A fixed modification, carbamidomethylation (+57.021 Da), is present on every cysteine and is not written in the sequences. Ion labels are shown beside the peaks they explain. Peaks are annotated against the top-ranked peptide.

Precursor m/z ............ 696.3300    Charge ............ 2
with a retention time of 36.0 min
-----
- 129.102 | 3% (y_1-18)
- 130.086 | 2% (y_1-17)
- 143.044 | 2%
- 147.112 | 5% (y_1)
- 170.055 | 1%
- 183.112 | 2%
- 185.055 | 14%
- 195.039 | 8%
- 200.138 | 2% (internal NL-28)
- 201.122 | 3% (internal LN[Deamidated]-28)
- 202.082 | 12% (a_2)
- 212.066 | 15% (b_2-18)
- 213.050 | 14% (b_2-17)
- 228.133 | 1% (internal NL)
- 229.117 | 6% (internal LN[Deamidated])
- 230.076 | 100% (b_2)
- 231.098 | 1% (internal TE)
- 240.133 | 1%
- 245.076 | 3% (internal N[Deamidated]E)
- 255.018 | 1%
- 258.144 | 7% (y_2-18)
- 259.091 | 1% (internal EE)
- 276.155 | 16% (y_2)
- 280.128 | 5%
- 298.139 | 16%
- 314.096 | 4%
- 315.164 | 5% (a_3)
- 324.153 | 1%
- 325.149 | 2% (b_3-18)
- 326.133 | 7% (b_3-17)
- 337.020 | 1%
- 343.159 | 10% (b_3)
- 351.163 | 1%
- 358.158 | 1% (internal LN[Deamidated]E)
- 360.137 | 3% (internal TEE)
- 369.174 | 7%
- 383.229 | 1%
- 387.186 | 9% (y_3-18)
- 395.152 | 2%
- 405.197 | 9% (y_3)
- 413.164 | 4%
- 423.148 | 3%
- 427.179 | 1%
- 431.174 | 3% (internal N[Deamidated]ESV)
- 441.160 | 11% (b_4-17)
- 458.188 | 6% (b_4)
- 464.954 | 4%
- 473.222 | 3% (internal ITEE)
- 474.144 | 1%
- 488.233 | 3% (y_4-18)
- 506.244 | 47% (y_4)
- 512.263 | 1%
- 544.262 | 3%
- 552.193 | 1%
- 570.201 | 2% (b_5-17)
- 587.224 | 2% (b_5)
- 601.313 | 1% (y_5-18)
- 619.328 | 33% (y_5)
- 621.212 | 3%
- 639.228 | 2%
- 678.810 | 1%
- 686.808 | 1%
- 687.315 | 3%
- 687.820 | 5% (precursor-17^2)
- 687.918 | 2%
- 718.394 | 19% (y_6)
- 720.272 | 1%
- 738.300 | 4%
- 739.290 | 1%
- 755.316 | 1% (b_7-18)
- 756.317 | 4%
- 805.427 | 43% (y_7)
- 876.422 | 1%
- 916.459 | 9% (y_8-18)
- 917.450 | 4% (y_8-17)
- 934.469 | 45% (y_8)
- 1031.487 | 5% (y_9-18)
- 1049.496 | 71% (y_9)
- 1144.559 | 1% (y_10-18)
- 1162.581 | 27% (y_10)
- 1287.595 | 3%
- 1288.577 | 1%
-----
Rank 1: DNLN[Deamidated]ESVITEEK (confident)
Mods: deamidation on N4
Elemental formula: C57H94N14O26
Backbone bonds with an ion: 10 of 11
From protein: Protein kintoun (DNAAF2, Q9NVR5)
Location: 768-779
Species: Homo sapiens
Observed mass: 1390.645 Da
Order not fixed by the main ion series: D1-N2

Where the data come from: The sample originates from Homo sapiens. The peptides come from proteins digested with trypsin. Acquired with HCD fragmentation.